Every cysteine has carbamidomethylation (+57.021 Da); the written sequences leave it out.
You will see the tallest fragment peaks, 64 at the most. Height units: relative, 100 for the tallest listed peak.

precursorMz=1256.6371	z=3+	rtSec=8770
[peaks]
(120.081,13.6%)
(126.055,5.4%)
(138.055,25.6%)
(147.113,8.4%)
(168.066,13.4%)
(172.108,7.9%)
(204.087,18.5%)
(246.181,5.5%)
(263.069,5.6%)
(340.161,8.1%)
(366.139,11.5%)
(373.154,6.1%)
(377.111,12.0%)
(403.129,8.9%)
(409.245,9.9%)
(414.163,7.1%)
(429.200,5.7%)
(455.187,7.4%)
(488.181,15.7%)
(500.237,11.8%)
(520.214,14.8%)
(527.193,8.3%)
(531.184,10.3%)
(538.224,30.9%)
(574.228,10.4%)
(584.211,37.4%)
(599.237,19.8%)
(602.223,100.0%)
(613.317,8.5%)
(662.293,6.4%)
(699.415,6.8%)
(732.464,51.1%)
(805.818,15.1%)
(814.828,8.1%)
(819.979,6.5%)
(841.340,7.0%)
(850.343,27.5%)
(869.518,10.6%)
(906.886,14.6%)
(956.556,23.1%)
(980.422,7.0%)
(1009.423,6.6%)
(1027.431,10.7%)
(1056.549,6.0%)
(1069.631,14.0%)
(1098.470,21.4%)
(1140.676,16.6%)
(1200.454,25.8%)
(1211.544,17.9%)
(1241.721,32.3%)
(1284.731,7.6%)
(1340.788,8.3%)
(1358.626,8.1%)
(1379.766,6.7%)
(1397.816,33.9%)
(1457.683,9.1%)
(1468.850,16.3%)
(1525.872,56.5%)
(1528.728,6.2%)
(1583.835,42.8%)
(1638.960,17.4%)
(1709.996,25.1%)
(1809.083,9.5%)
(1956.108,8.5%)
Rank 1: M(+15.99)DGGPGAPGSGDNAPTTEALFVALGAGVTALSHPLLYVK
Estimated confidence: 0.99
Mods: oxidation on M1; Molecular formula: C167H263N43O54S; Calculated monoisotopic mass: 3766.8876 Da; Intensity explained: 66%; Bond coverage: 22 of 38; From protein: Mitochondrial carrier homolog 1 (Mtch1, Q791T5); Protein positions: 65-103; Species: Mus musculus; Order taken from the database: M1-D2, P5-G6, P8-A14, P15-L20, P34-L36
Labelled peaks:
ion	m/z
b7	602.223
y15	1525.872
y6	732.464
y32++	1583.835
b7-H2O	584.211
y13	1397.816
y11	1241.721
b7-CH4SO	538.224
b14	1200.454
y17	1709.996
y8	956.556
y16	1638.960
y10	1140.676
y14	1468.850
y9	1069.631
imm. F	120.081
b4	377.111
internal PTTEA	500.237
y7	869.518
a7	574.228
b6	531.184
y3	409.245
y18	1809.083
y19	1956.108
internal PTTEAL	613.317
y1	147.113
y12	1340.788
y25++	1284.731
internal PGSGD	414.163
y13++	699.415
y16++	819.979
internal PTTE	429.200
b2	263.069
y2	246.181

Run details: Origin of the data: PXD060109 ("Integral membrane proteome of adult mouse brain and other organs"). Organism: Mus musculus. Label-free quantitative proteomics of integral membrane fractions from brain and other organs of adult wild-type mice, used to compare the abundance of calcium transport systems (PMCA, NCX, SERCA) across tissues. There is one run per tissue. Recorded for this sample: genotype: wild type; material: kidney; extract: integral membrane fraction (carbonate-extracted); time: adult. Cleaved with trypsin.